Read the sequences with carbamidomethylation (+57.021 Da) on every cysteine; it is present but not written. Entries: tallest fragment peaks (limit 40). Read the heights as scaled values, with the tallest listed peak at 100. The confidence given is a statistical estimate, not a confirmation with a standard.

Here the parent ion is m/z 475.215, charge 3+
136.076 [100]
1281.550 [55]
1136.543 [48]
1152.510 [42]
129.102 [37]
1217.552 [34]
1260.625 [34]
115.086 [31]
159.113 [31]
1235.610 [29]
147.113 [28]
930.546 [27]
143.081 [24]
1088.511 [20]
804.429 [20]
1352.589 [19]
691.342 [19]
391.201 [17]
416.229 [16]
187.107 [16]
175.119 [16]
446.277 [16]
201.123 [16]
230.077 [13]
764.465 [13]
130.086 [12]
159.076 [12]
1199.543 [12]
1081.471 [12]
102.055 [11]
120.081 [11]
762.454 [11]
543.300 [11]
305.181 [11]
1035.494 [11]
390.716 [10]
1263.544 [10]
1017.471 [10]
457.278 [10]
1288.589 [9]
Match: AAEAEM(+15.99)FDDRPR
Match confidence: near certain, 98%
Modifications: oxidation on M6 | Calculated mass: 1422.6198 Da | Matched intensity: 36% | Cleavages seen: 6 of 11 | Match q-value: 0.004 | Stretches of unproven order: E5-D8, D9-P11
Fragment ions:
  175.119 y1
  543.300 y4
  1081.471 y8
  1152.510 y9
  1281.550 y10
  1352.589 y11
  143.081 b2
  1017.471 y8-CH4SO
  1088.511 y9-CH4SO
  1217.552 y10-CH4SO
  1263.544 y10-H2O
  1288.589 y11-CH4SO
  115.086 a2
  102.055 immonium E
  120.081 immonium F

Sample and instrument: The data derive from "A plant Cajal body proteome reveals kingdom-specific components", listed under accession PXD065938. In terms of species, the sample is from Nicotiana benthamiana. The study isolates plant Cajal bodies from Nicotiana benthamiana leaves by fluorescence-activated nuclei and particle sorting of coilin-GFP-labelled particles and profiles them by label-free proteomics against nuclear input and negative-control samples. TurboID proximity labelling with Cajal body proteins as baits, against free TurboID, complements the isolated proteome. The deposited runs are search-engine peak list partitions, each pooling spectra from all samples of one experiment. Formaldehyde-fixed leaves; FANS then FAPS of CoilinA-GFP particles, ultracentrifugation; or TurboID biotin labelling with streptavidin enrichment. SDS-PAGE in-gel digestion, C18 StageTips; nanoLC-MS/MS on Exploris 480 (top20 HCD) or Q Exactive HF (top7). Conditions of this sample: material: leaf nuclear fractions and isolated Cajal bodies; extract: fluorescence-activated sorted nuclei and particles, crosslink reversed; method: label-free, Orbitrap Exploris 480, top20 HCD; pooled peak list. Digestion: trypsin. Charge deconvolution was applied to those fragments whose charge was readable.